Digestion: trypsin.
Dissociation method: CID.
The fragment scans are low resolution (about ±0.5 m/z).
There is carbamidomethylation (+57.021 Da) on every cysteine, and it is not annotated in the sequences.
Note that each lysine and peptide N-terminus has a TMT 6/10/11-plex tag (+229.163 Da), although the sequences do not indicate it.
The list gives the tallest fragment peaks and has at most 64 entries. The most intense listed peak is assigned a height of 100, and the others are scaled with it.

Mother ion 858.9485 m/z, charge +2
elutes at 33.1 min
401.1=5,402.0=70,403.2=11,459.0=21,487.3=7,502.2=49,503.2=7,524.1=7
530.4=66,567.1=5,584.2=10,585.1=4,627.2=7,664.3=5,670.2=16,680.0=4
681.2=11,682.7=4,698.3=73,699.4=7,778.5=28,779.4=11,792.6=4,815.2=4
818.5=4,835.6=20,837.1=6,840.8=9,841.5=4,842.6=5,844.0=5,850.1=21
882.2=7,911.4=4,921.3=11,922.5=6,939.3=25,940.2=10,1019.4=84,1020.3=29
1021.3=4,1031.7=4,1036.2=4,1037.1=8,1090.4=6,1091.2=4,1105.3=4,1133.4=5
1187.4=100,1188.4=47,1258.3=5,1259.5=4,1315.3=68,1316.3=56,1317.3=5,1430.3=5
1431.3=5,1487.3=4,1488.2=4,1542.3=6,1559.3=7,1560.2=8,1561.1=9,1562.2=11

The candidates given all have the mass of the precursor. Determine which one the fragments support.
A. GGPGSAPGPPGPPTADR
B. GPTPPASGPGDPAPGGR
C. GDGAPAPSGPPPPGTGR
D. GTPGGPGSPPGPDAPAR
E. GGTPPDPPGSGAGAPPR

Choice C, GDGAPAPSGPPPPGTGR. b and y ion matches: 4 for A, 3 for B, 22 for C, 6 for D and 2 for E.

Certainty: very strong, 99%
Fragment assignments:
ion	m/z
y13	1187.4
y11	1019.4
b6	698.3
b2	402.0
y15	1315.3
b4	530.4
y15+i	1316.3
a4	502.2
y13+i	1188.4
y11+i	1020.3
y8	778.5
b9	939.3
precursor-18(2+)	850.1
b3	459.0
y9	835.6
a6	670.2
b2+i	403.2
y7	681.2
y8+i	779.4
b9-18	921.3
b9+i	940.2
y6	584.2
b6+i	699.4
y5	487.3
b5	627.2
b8	882.2
y12	1090.4
b11	1133.4
y6-17	567.1
b10	1036.2
a9	911.4
y6+i	585.1
y12+i	1091.2
a11	1105.3